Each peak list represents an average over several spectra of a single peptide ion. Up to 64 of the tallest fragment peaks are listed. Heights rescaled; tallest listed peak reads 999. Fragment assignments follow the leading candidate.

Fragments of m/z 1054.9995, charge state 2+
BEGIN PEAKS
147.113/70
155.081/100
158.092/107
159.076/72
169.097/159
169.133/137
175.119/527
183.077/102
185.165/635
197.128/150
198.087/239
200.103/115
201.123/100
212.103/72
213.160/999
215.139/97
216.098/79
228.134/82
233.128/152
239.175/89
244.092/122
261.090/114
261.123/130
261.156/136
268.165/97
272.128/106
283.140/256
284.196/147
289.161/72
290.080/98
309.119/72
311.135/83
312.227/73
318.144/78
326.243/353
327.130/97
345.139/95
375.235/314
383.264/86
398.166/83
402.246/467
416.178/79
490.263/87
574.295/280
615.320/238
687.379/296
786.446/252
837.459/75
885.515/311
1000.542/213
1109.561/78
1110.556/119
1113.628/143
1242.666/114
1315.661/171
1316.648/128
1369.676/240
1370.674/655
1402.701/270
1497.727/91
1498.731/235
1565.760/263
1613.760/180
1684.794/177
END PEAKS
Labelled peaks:
175.12	y1 +R
289.16	y2 +N
402.25	y3 +L
574.30	y5 +GD
687.38	y6 +L
786.45	y7 +V
885.52	y8 +V
1000.54	y9 +D
1113.63	y10 +L
1242.67	y11 +E
1402.70	y12 +C(cam)
1565.76	y13 +Y
216.10	b3 +GSA
345.14	b4 +E
416.18	b5 +A
158.09	y1-NH3
198.09	b3-H2O
327.13	b4-H2O
398.17	b5-H2O
272.13	int. AEA
312.23	int. VVL
Possible sequences:
1. GSAEAQYC(cam)ELDVVLGDLNR | firm, 99%
Formula: C88H141N25O33S
Monoisotopic mass: 2107.9844 Da
Intensity explained: 35%

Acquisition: Species: Escherichia coli. Acquired with HCD fragmentation.